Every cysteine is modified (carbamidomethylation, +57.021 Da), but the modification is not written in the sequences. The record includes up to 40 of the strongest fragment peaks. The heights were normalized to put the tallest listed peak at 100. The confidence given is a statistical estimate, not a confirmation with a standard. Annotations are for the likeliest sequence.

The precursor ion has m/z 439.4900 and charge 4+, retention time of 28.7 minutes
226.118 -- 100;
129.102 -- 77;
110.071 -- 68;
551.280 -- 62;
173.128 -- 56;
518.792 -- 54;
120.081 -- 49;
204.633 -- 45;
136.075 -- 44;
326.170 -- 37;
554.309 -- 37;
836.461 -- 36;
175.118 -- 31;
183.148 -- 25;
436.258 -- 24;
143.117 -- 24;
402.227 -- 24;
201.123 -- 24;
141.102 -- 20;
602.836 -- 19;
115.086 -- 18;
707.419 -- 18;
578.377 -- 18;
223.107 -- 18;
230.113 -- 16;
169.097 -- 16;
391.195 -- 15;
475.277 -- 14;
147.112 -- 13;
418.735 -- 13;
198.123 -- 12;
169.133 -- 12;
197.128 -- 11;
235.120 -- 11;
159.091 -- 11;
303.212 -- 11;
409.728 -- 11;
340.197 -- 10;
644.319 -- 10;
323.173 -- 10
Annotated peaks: 147.112: y1 +K, 303.212: y2 +R, 578.377: y4 +FK, 707.419: y5 +E, 836.461: y6 +E, 418.735: y6(2+), 475.277: y7(2+) +L, 518.792: y8(2+) +S, 554.309: y9(2+) +A, 602.836: y10(2+) +P, 402.227: y10(3+), 226.118: b2 +PQ, 323.173: b3 +P, 436.258: b4 +I, 551.280: b5 +D, 129.102: y1-18, 409.728: y6-18(2+), 198.123: a2, 141.102: internal-PA-28, 169.097: internal-PA, 173.128: internal-SL-28, 201.123: internal-SL, 326.170: internal-PID, 120.081: imm(F)
Interpretation: PQPIDPASLEEFKRK (confidence 0.99)
Modifications: none; Chemical formula: C79H127N21O24; Calculated monoisotopic mass: 1753.9363 Da; Mass error: -3.1 ppm; Matched intensity: 67%; Source protein: Plasmalemma vesicle-associated protein (PLVAP, Q9BX97); Residues whose order the peaks leave open: P1-Q2, F12-K13

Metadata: The sample material stems from Homo sapiens. Precursors were fragmented using HCD.